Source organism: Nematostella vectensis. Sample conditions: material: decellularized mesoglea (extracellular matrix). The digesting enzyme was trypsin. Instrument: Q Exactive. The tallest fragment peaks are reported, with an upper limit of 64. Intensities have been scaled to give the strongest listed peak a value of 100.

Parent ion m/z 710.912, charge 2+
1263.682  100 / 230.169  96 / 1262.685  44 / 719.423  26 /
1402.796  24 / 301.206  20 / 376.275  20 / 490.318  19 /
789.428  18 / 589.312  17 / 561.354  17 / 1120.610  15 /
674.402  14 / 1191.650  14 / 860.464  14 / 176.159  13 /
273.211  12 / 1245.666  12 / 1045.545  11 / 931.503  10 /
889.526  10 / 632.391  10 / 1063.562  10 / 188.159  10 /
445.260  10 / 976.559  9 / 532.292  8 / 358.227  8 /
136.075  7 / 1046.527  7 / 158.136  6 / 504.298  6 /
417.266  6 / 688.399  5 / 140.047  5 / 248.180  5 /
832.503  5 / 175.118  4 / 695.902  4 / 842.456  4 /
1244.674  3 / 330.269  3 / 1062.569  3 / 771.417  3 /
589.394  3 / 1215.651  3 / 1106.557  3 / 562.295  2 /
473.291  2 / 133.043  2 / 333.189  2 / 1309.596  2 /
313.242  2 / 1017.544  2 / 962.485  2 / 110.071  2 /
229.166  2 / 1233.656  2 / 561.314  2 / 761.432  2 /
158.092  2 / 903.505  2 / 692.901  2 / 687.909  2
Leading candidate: (tmt)-AGSSGISAANK(tmt)
Confidence: confident
Modified residues: a TMT 6/10/11-plex tag on the N-terminus and a TMT 6/10/11-plex tag on K11; Formula: C54[13C]8H107N15[15N]2O20; Theoretical neutral mass: 1419.8087 Da; Intensity explained: 54%; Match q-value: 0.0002; Source protein: Ciliary-associated calcium-binding coiled-coil protein 1 (NEMVEDRAFT_v1g245293, A7SHF5); Residues: 245-255; Protein's organism: Nematostella vectensis; Order not shown by the fragments: none
What each peak is:
1263.682  100 unassigned / 230.169  96 intact tag / 1262.685  44 unassigned / 719.423  26 y5 /
1402.796  24 unassigned / 301.206  20 b1 / 376.275  20 y1 / 490.318  19 y2 /
789.428  18 b7 / 589.312  17 b5 / 561.354  17 y3 / 1120.610  15 y10 /
674.402  14 unassigned / 1191.650  14 unassigned / 860.464  14 b8 / 176.159  13 unassigned /
273.211  12 a1 / 1245.666  12 unassigned / 1045.545  11 b10 / 931.503  10 b9 /
889.526  10 y7 / 632.391  10 y4 / 1063.562  10 unassigned / 188.159  10 unassigned /
445.260  10 b3 / 976.559  9 y8 / 532.292  8 b4 / 358.227  8 b2 /
136.075  7 unassigned / 1046.527  7 unassigned / 158.136  6 unassigned / 504.298  6 a4 /
417.266  6 a3 / 688.399  5 unassigned / 140.047  5 unassigned / 248.180  5 unassigned /
832.503  5 y6 / 175.118  4 unassigned / 695.902  4 unassigned / 842.456  4 b8-H2O /
1244.674  3 unassigned / 330.269  3 unassigned / 1062.569  3 unassigned / 771.417  3 b7-H2O /
589.394  3 unassigned / 1215.651  3 unassigned / 1106.557  3 unassigned / 562.295  2 unassigned /
473.291  2 y2-NH3 / 133.043  2 unassigned / 333.189  2 unassigned / 1309.596  2 unassigned /
313.242  2 unassigned / 1017.544  2 a10 / 962.485  2 unassigned / 110.071  2 unassigned /
229.166  2 unassigned / 1233.656  2 unassigned / 561.314  2 a5 / 761.432  2 a7 /
158.092  2 unassigned / 903.505  2 a9 / 692.901  2 unassigned / 687.909  2 unassigned